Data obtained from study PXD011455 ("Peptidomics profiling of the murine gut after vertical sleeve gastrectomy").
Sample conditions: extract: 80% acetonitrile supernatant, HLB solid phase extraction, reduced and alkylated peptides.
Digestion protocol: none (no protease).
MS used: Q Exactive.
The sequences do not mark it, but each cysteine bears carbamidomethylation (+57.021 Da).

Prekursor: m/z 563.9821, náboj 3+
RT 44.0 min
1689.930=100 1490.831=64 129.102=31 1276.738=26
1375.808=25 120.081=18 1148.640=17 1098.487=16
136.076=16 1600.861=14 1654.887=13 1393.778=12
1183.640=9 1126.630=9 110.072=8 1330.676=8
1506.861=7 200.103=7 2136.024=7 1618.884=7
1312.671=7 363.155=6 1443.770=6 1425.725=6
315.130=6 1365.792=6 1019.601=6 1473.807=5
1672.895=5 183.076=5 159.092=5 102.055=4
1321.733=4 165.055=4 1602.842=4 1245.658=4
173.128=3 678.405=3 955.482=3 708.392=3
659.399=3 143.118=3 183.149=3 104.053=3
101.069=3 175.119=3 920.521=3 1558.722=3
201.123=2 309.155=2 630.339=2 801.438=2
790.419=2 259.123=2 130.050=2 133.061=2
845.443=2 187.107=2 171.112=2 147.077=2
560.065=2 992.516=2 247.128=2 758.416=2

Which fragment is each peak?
{"101.069": "immonium Q", "102.055": "immonium E", "136.076": "immonium Y", "175.119": "y1", "183.076": "b2-17", "200.103": "b2", "315.130": "b3", "678.405": "y5", "758.416": "b13^2", "790.419": "y6-17", "801.438": "y13-17^2", "1019.601": "y8", "1148.640": "y9", "1276.738": "y10", "1375.808": "y11", "1473.807": "y12-17", "1490.831": "y12", "1618.884": "y13", "1689.930": "p"}

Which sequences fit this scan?
AQDVKEVIEYARLR
Confidence: very high

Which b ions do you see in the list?
b2, b3 and b13.

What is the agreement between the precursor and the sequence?
Against the calculated m/z of 563.9809, the error is +2.1 ppm.

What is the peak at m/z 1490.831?
The m/z 1490.831 peak is y12, meaning the last 12 residues (DVKEVIEYARLR), charge 1+.

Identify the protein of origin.
Beta-hexosaminidase subunit alpha (Hexa, P29416), residues 236 to 249.